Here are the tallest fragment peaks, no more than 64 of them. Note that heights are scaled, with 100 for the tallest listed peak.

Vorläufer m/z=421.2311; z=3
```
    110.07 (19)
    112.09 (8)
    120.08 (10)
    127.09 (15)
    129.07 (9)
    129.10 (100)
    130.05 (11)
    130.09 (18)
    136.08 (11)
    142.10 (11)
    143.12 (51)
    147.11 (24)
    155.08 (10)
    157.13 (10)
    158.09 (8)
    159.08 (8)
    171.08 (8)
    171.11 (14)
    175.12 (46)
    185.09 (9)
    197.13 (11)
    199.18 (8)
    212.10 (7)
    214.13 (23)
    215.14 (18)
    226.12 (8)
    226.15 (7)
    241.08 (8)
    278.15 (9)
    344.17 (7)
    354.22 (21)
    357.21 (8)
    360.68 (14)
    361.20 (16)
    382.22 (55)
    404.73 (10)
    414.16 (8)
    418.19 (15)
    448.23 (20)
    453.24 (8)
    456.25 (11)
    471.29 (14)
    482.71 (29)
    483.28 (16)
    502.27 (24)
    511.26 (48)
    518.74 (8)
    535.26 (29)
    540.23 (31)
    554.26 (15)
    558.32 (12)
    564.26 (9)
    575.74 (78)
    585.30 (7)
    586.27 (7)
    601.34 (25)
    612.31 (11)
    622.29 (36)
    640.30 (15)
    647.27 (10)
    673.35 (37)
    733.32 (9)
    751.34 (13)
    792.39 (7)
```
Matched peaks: 129.10 y1-H2O | 130.09 y1-NH3 | 147.11 y1 | 226.12 b2-H2O | 278.15 y2 | 357.21 b3 | 453.24 y7(2+) | 647.27 y5-NH3 | 792.39 y6
Likeliest peptide: DKLLKQEEMK
Certainty: 90%
Elemental formula: C54H96N14O18S | Theoretical neutral mass: 1260.6748 Da | From protein: Bromodomain adjacent to zinc finger domain protein 1A (BAZ1A, Q9NRL2) | Position in protein: 309-318 | Organism: Homo sapiens | Observed mass: 1260.671 Da
Likely also present: RGPAEESSSWR, 3+, precursor 421.20. Ions: 175.12 y1 | 214.13 b2 | 361.20 y2 | 382.22 b4 | 448.23 y3 | 511.26 b5 | 535.26 y4 | 622.29 y5 | 640.30 b6 | 751.34 y6

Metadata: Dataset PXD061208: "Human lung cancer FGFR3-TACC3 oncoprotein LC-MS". Sample from Homo sapiens. Conditions of this sample: strain: A549; material: cell lysate immunoprecipitate; genotype: FGFR3 overexpression; extract: anti-FLAG immunoprecipitation. Digestion of the proteins employed trypsin. Run on Orbitrap Exploris 480, fragmented with HCD.